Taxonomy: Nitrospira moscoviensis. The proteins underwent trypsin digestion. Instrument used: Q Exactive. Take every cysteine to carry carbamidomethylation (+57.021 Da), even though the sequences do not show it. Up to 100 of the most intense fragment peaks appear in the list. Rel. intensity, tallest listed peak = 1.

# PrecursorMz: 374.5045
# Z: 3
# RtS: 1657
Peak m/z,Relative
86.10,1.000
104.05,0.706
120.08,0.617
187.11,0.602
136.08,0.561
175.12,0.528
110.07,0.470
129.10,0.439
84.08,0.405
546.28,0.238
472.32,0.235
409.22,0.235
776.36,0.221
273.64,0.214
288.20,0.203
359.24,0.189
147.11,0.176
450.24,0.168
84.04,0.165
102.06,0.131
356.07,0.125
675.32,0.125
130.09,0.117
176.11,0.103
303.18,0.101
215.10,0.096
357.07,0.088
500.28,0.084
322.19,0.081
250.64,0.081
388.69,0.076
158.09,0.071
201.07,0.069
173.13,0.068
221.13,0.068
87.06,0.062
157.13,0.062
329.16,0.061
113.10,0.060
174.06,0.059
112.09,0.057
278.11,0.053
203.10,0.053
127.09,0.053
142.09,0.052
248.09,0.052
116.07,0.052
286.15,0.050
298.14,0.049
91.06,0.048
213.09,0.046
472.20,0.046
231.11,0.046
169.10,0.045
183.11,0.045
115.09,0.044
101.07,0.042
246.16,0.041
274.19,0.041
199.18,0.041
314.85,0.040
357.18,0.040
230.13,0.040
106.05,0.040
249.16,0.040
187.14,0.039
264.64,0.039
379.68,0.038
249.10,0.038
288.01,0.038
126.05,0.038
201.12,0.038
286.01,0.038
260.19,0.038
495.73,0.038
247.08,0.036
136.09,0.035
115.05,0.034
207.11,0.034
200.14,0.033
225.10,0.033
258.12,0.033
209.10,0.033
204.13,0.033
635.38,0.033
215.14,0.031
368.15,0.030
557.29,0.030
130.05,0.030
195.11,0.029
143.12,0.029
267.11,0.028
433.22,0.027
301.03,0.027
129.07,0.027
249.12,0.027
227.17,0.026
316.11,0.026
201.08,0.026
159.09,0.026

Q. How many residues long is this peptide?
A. Peptide length = 9 residues.

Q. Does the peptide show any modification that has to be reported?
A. Modifications to report: none.

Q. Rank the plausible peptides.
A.
- MDVTEHSFR, 99%

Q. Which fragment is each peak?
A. 104.05 = imm M | 120.08 = imm F | 175.12 = y1 | 110.07 = imm H | 546.28 = y4 | 409.22 = y3 | 776.36 = y6 | 273.64 = y4++ | 84.04 = imm E-H2O | 102.06 = imm E | 675.32 = y5 | 322.19 = y2 | 388.69 = y6++ | 158.09 = y1-NH3 | 329.16 = y5-H2O++ | 112.09 = imm R-NH3 | 264.64 = y4-H2O++ | 379.68 = y6-H2O++ | 495.73 = y8++ | 247.08 = b2 | 368.15 = internal TEH

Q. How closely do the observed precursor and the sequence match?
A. The expected m/z is 374.5063, making the error -4.9 ppm.

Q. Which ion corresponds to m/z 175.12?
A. m/z 175.12 is due to y1, that is, the last residue (R), charge 1+.

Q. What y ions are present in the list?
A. y1, y2, y3, y4, y5, y6 and y8.